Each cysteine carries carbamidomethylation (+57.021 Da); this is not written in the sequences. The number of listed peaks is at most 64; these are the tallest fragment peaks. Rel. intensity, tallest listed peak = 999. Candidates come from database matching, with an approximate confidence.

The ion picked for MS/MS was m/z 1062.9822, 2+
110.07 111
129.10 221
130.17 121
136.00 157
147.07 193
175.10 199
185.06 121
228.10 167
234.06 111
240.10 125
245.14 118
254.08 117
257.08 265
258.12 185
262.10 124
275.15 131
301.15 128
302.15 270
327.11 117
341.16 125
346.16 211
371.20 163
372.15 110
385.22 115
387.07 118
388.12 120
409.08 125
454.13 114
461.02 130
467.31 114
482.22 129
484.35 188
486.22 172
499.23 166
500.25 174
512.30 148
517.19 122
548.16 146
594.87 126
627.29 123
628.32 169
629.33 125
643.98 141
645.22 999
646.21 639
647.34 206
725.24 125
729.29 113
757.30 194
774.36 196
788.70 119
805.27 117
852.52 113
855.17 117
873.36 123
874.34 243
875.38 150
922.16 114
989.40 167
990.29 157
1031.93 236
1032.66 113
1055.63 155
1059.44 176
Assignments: 129.10 is y1-H2O, 147.07 is y1, 257.08 is y2-H2O, 275.15 is y2, 302.15 is b3, 346.16 is y3, 512.30 is b5-NH3, 548.16 is y5, 627.29 is y6-H2O, 645.22 is y6, 757.30 is y7-NH3, 774.36 is y7, 805.27 is b7, 873.36 is y8, 1059.44 is y10
Peptide: IGMLNEM[+15.9949]NFADVEPSDAQK, probability 0.98
PTMs: oxidation on M7
Backbone bonds with an ion: 10 of 18
Protein: Uncharacterized protein (SPN3US_0109, G5DEK2)
Protein's organism: Salmonella phage
Observed mass: 2123.950 Da
Order not fixed by the main ion series: I1-M3, L4-M7, N8-F9, A10-D11, S15-D16

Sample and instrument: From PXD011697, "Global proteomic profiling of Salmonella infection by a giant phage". Sample species: Salmonella phage SPN3US. The peptides come from proteins digested with trypsin. Instrument for these spectra: Orbitrap Fusion Lumos. MS2 resolution: low (0.5 m/z tolerance).